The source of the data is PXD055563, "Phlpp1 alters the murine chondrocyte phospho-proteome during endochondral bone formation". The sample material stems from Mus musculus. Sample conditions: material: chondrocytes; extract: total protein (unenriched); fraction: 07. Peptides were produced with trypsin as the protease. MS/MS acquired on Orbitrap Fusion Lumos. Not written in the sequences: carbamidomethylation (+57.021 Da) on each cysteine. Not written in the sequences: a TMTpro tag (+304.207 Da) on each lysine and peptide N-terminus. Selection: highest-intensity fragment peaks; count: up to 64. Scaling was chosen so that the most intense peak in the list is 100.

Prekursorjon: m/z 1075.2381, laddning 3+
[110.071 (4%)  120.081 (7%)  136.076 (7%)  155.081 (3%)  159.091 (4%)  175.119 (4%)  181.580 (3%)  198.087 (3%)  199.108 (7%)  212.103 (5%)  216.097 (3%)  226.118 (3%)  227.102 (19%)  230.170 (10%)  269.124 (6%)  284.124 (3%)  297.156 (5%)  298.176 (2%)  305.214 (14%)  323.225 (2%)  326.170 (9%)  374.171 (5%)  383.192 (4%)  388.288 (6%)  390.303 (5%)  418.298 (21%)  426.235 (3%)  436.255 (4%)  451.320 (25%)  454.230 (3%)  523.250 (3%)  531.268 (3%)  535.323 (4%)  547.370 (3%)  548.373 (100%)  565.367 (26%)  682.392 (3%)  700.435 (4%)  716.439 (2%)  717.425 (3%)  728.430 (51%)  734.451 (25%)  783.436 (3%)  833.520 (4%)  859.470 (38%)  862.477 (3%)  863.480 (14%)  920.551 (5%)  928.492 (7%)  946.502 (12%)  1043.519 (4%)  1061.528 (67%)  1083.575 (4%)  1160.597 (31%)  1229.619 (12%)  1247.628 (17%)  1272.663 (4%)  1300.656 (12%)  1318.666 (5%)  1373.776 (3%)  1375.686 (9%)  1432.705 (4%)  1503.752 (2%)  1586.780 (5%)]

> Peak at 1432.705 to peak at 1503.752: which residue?
The distance between the peaks is 71.047, which fits the residue mass of alanine (A), 71.037.

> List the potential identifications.
- LFYMSDVSAGGATVFPEVGASVWPK | 99%

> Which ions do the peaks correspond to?
120.081 -> F immonium; 136.076 -> Y immonium; 159.091 -> W immonium; 198.087 -> internal-SAG-H2O; 199.108 -> internal-PE-CO; 216.097 -> internal-SAG; 227.102 -> internal-PE; 305.214 -> whole tag; 326.170 -> internal-PEV; 374.171 -> internal-FPE; 383.192 -> internal-PEVG; 390.303 -> a1; 418.298 -> b1; 451.320 -> y1; 454.230 -> internal-PEVGA; 548.373 -> y2; 565.367 -> b2; 700.435 -> a3; 716.439 -> y3-H2O; 717.425 -> y3-NH3; 728.430 -> b3; 734.451 -> y3; 833.520 -> y4; 859.470 -> b4; 920.551 -> y5; 928.492 -> b5-H2O; 946.502 -> b5; 1043.519 -> b6-H2O; 1061.528 -> b6; 1160.597 -> b7; 1229.619 -> b8-H2O; 1247.628 -> b8; 1300.656 -> b9-H2O; 1318.666 -> b9; 1373.776 -> y10; 1375.686 -> b10; 1432.705 -> b11; 1503.752 -> b12; 1586.780 -> b13-H2O

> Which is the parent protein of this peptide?
Prolyl 4-hydroxylase subunit alpha-1 (P4ha1, Q60715), residues 454 to 478.

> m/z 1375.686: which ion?
m/z 1375.686 corresponds to b10, i.e. the first 10 residues (LFYMSDVSAG), charge 1+.

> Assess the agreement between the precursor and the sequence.
The expected m/z is 1075.2380, making the error +0.1 ppm.

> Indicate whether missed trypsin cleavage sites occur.
None.